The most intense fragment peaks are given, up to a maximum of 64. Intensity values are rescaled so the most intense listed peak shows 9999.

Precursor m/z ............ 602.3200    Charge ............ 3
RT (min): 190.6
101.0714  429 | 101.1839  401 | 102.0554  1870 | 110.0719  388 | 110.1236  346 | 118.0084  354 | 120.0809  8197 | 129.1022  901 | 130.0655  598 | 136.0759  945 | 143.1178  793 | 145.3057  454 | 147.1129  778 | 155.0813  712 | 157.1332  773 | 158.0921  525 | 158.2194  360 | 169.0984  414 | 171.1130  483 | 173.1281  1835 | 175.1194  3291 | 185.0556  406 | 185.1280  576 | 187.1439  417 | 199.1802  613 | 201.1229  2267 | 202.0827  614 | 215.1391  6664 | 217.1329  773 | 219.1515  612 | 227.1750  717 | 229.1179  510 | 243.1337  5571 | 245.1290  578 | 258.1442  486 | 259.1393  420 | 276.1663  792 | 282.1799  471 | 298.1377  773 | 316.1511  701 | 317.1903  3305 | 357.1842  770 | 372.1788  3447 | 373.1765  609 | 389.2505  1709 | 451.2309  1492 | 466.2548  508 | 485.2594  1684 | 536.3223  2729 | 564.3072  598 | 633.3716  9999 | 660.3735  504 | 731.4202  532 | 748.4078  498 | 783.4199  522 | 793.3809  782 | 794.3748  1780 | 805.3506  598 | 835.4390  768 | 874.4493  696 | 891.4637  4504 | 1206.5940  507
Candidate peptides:
1. LEELIDSLGSNPFLTR via the M+1 peak (confidence 85%)
2. LEELIDSLGSN(deam)PFLTR (confidence 5%)
Modified residues: none
Monoisotopic mass: 1802.9414 Da
Explained intensity: 77%
Cleavages seen: 10 of 15
From protein: HAUS augmin-like complex subunit 6 (HAUS6, Q7Z4H7)
Location: 563-578
Protein's organism: Homo sapiens
Assigned peaks for the leading candidate: 633.3716 (y5) | 120.0809 (imm. F) | 215.1391 (a2) | 243.1337 (b2) | 891.4637 (y8) | 372.1788 (b3) | 317.1903 (y5^2+) | 175.1194 (y1) | 536.3223 (y4) | 201.1229 (internal SL) | 102.0554 (imm. E) | 173.1281 (internal SL-28) | 389.2505 (y3) | 485.2594 (b4) | 143.1178 (internal LG-28) | 276.1663 (y2) | 217.1329 (internal PF-28) | 298.1377 (internal IDS-18) | 227.1750 (internal LI) | 316.1511 (internal IDS) | 874.4493 (y8-17) | 202.0827 (internal SN) | 199.1802 (internal LI-28) | 245.1290 (internal PF) | 158.0921 (y1-17) | 229.1179 (internal ID) | 1206.5940 (y11) | 258.1442 (internal SLG) | 171.1130 (internal LG) | 259.1393 (y2-17)

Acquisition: Species of origin: Homo sapiens. Protein cleavage by trypsin. Fragmentation = HCD.